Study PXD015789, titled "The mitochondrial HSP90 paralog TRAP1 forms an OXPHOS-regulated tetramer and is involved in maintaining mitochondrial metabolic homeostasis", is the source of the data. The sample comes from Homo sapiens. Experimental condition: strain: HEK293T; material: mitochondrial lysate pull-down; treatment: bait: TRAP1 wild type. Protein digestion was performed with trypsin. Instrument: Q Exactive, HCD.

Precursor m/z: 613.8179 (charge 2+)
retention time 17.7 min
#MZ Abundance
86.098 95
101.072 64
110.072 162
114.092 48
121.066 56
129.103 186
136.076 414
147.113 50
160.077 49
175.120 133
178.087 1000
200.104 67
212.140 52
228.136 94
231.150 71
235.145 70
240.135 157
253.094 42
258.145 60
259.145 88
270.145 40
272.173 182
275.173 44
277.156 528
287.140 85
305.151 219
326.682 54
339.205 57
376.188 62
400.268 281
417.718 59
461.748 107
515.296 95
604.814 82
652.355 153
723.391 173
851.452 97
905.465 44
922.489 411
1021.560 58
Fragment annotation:
| m/z | ion |
|---|---|
| 175.120 | y1 +R |
| 272.173 | y2 +P |
| 400.268 | y3 +K |
| 515.296 | y4 +D |
| 652.355 | y5 +H |
| 326.682 | y5++ |
| 723.391 | y6 +A |
| 851.452 | y7 +Q |
| 922.489 | y8 +A |
| 461.748 | y8++ |
| 1021.560 | y9 +V |
| 305.151 | b2 +[Acetyl]-YV |
| 376.188 | b3 +A |
| 417.718 | y7-NH3++ |
| 905.465 | y8-NH3 |
| 287.140 | b2-H2O |
| 178.087 | a1 |
| 277.156 | a2 |
| 604.814 | parent-H2O++ |
| 200.104 | internal-AQ |
| 253.094 | internal-HD |
| 101.072 | Imm-Q |
| 110.072 | Imm-H |
| 136.076 | Imm-Y |
Candidates, best first:
* [Acetyl]-YVAQAHDKPR	medium, 80%
* something unlisted	very low, 20%